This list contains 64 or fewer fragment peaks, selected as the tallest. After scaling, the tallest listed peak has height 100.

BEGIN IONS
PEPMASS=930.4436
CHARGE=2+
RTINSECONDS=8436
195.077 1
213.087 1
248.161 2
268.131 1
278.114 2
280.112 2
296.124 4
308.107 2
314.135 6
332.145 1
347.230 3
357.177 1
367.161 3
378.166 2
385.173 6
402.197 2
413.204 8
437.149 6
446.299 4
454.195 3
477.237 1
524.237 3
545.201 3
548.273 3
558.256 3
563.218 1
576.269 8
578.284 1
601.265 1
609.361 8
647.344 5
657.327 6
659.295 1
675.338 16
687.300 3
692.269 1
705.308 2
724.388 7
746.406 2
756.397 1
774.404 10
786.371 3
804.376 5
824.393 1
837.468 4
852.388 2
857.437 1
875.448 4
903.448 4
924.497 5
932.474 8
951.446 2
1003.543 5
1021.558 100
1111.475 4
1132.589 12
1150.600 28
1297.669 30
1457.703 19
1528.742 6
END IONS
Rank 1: ETTAC[Carbamidomethyl]FEPSLDYVVTK
Chance of being right: 99%
Alternatives: none found
Modified residues: carbamidomethylation on C5
Formula: C82H126N18O29S
Mass error: +3.6 ppm
Matched intensity: 76%
Assignments: b2-H2O (213.087) | y2 (248.161) | internal C[Carbamidomethyl]F-CO (280.112) | internal C[Carbamidomethyl]F (308.107) | b3-H2O (314.135) | b3 (332.145) | y3 (347.230) | internal DYV (378.166) | b4-H2O (385.173) | internal PSLD (413.204) | internal C[Carbamidomethyl]FE (437.149) | y4 (446.299) | internal DYVV (477.237) | b5-H2O (545.201) | b5 (563.218) | internal PSLDY (576.269) | y5 (609.361) | internal PSLDYV (675.338) | b6-H2O (692.269) | y6 (724.388) | y7 (837.468) | y8 (924.497) | y9-H2O (1003.543) | y9 (1021.558) | y10-H2O (1132.589) | y10 (1150.600) | y11 (1297.669) | y12 (1457.703) | y13 (1528.742)

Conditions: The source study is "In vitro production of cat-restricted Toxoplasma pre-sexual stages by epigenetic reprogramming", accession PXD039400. The study's record names Homo sapiens and Toxoplasma gondii RH. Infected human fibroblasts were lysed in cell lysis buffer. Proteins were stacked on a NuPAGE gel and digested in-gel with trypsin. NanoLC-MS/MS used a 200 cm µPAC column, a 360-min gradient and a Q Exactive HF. Conditions of this sample: strain: RH AP2XII-1 mAID / AP2XI-2 mAID; material: infected human foreskin fibroblast cells; genotype: AP2XII-1 and AP2XI-2 conditional double knockdown (auxin-inducible degron); treatment: indole-3-acetic acid (AP2 depletion); time: 48 h; medium: DMEM with 10% fetal bovine serum. Protease used: trypsin. Acquired on Q Exactive HF.